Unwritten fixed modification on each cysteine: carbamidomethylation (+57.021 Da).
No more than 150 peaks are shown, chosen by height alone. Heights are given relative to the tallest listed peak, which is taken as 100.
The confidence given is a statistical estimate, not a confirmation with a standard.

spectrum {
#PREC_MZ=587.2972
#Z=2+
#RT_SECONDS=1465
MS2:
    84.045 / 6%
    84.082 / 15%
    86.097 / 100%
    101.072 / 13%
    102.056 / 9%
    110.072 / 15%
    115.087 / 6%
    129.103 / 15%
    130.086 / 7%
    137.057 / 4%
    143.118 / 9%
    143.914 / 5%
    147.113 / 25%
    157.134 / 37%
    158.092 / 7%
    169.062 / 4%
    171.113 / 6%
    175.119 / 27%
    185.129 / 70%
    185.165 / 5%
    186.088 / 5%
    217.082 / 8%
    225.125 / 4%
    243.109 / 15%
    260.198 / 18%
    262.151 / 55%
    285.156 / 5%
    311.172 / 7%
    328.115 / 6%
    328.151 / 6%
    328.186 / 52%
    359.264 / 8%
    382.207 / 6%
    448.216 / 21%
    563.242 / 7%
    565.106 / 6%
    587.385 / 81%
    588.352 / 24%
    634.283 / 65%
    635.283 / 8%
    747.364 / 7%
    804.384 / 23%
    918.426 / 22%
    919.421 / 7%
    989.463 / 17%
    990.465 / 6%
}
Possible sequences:
  LAANGIADADSR [0.99]
Monoisotopic mass: 1172.5786 Da
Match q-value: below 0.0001
Observed mass: 1172.580 Da
Fragment ions: 86.10 = L/I immonium | 185.13 = b2 | 634.28 = y6 | 262.15 = y2 | 157.13 = a2 | 175.12 = y1 | 804.38 = y8 | 918.43 = y9 | 448.22 = y4 | 989.46 = y10 | 243.11 = ANG internal | 143.12 = GI-28 internal | 635.28 = y6+i | 747.36 = y7 | 563.24 = y5 | 158.09 = y1-17 | 171.11 = GI internal | 990.47 = y10+i | 186.09 = AN internal | 285.16 = NGI internal

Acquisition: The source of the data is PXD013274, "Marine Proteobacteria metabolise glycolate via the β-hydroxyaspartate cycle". The sample comes from Paracoccus denitrificans PD1222. Experimental condition: strain: PD1222; material: cells; time: mid-exponential phase; extract: SDS lysate, tryptic peptides (SP3). Cleaved with trypsin. The instrument in this experiment was Q Exactive.